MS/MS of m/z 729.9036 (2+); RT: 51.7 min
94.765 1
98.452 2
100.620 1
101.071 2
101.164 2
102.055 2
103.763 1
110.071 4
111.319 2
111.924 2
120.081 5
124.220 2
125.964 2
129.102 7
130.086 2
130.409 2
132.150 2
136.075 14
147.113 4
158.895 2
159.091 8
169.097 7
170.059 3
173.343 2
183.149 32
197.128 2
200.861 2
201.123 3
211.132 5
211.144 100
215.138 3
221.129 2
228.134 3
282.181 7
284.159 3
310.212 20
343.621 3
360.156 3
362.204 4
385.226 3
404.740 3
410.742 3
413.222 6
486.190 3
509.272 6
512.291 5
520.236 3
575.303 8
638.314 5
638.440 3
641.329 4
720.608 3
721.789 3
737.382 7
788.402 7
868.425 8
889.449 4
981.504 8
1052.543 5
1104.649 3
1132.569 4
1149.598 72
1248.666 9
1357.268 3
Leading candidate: PLVPAIMVEFTNK
Estimated confidence: very strong, 99%
Mods: none | Theoretical neutral mass: 1457.7952 Da | Precursor error: -1.8 ppm | Explained intensity: 75% | Measured neutral mass: 1457.793 Da | Order not shown by the fragments: P1-L2, T11-N12
Assignments:
mz,ion
102.055,immonium E
120.081,immonium F
129.102,y1-H2O
130.086,y1-NH3
147.113,y1
169.097,PA internal
183.149,a2
197.128,VP internal
211.144,b2
282.181,PAI internal
310.212,b3
360.156,MVE internal
362.204,y3
413.222,PAIM internal
509.272,y4
512.291,PAIMV internal
575.303,y10²⁺
638.314,y5
641.329,PAIMVE internal
737.382,y6
868.425,y7
981.504,y8
1052.543,y9
1132.569,y10-NH3
1149.598,y10
1248.666,y11

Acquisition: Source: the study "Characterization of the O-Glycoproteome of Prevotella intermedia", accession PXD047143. The sample is from Prevotella intermedia ATCC 25611 = DSM 20706. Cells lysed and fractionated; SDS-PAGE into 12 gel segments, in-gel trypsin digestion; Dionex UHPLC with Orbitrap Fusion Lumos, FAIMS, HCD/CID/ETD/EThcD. Sample conditions: strain: ATCC 25611. The peptides come from proteins digested with trypsin. The spectra were recorded on Orbitrap Fusion Lumos.